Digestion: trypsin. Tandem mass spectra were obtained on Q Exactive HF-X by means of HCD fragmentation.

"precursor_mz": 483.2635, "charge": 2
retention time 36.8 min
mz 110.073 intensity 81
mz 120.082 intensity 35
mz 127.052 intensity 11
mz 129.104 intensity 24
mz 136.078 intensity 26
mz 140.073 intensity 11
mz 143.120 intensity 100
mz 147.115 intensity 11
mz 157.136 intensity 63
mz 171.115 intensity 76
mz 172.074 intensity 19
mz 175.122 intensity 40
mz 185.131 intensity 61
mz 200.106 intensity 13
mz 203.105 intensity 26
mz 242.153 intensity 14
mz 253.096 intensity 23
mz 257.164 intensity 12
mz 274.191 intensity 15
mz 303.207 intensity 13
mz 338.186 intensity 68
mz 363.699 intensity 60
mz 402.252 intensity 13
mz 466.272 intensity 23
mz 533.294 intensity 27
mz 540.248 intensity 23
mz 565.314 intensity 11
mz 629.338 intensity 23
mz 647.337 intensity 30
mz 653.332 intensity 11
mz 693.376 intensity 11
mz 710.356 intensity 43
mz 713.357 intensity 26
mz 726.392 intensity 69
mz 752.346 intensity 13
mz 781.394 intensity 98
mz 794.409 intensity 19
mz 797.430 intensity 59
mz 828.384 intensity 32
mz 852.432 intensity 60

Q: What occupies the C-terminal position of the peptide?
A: Residue: arginine (R).

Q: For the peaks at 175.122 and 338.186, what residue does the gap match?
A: That is a gap of 163.064, so it matches tyrosine (Y) (residue mass 163.063).

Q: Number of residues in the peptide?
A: 9 residues.

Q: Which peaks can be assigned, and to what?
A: imm. Y = 136.08, a2 = 157.14, y1 = 175.12, b2 = 185.13, internal AAG = 200.11, internal AGL = 242.15, y2 = 338.19, y4 = 540.25, y5 = 653.33, y6 = 710.36, y7 = 781.39, y8 = 852.43

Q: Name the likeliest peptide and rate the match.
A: IAAGLSDYR, 0.99

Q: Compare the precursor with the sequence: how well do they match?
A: The calculated m/z is 483.2562, so the error is +15.2 ppm.

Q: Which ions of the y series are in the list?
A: y1, y2, y4, y5, y6, y7 and y8.